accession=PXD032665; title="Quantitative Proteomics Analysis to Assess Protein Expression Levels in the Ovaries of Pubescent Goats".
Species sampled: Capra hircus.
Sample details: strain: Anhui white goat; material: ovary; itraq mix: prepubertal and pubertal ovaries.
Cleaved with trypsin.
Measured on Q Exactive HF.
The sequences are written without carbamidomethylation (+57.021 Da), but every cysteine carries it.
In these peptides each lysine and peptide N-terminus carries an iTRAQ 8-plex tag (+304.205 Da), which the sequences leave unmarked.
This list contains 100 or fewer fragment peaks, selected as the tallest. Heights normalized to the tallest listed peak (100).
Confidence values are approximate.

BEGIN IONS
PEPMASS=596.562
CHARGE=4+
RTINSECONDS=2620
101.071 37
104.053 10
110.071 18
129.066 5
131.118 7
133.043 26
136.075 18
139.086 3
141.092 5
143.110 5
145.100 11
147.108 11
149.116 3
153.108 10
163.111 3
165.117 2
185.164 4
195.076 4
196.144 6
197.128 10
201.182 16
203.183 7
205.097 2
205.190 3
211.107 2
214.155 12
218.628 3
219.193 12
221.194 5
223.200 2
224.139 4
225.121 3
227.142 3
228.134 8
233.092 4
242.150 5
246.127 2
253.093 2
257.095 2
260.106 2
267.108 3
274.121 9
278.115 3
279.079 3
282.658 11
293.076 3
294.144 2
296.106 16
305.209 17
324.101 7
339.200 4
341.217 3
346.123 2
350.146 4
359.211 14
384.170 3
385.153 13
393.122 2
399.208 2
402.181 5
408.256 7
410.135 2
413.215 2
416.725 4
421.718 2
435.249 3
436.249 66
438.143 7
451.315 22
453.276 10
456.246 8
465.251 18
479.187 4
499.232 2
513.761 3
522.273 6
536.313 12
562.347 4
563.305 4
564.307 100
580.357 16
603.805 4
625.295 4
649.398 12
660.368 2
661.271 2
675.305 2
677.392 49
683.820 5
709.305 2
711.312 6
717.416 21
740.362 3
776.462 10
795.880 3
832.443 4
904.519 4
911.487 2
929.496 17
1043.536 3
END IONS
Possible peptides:
  MQLVQLCYNPDHEK: confident
Monoisotopic mass: 2382.2285 Da
Intensity explained: 72%
Bond coverage: 13 of 13
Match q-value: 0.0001
Protein match: Glutathione S-transferase (GSTM3, A0A452E0A1)
Residues: 120-133
Interpreted peaks: 451.32 (y1), 580.36 (y2), 717.42 (y3), 359.21 (y3 2+), 832.44 (y4), 416.73 (y4 2+), 929.50 (y5), 465.25 (y5 2+), 1043.54 (y6), 522.27 (y6 2+), 603.81 (y7 2+), 683.82 (y8 2+), 740.36 (y9 2+), 436.25 (b1), 564.31 (b2), 677.39 (b3), 776.46 (b4), 904.52 (b5), 562.35 (y2-H2O), 911.49 (y5-H2O), 456.25 (y5-H2O 2+), 513.76 (y6-NH3 2+), 675.31 (y8-NH3 2+), 795.88 (y10-NH3 2+), 660.37 (b3-NH3), 408.26 (a1), 536.31 (a2), 649.40 (a3), 214.16 (internal QL-CO), 228.13 (internal VQ), 242.15 (internal QL), 246.13 (internal LC-CO), 253.09 (internal DH), 267.11 (internal HE), 274.12 (internal LC), 278.12 (internal YN), 296.11 (internal CY-CO), 324.10 (internal CY), 341.22 (internal QLV), 350.15 (internal PDH), 402.18 (internal QLC), 438.14 (internal CYN), 479.19 (internal PDHE), 101.07 (imm Q), 104.05 (imm M), 110.07 (imm H), 133.04 (imm C(cam)), 136.08 (imm Y), 305.21 (tag ion)